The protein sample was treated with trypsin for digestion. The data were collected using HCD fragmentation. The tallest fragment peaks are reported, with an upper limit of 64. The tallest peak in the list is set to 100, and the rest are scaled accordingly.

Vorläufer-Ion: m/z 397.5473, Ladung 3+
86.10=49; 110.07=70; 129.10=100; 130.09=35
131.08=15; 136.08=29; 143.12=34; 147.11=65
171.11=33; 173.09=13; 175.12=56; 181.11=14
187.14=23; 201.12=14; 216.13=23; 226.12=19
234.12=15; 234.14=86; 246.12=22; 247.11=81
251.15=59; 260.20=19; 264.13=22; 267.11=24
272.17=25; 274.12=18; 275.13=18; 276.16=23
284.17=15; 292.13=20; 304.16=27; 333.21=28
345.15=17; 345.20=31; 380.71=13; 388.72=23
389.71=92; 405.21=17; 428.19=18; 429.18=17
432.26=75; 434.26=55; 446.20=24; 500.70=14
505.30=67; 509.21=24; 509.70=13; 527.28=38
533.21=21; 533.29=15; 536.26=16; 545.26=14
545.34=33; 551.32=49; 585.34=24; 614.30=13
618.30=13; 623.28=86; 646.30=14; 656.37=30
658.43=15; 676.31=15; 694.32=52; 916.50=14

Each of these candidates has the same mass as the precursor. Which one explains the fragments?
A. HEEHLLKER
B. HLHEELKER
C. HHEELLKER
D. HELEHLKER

Option: C; peptide: HHEELLKER. Matched b and y ions stand at 9 for A, 7 for B, 11 for C and 7 for D.

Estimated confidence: 99%
Peak identities:
| m/z | ion |
|---|---|
| 432.26 | y3 |
| 110.07 | H immonium |
| 175.12 | y1 |
| 86.10 | L/I immonium |
| 527.28 | y8^2 |
| 545.34 | y4 |
| 304.16 | y2 |
| 267.11 | b4^2 |
| 533.21 | b4 |
| 275.13 | b2 |
| 658.43 | y5 |
| 646.30 | b5 |
| 916.50 | y7 |
| 618.30 | a5 |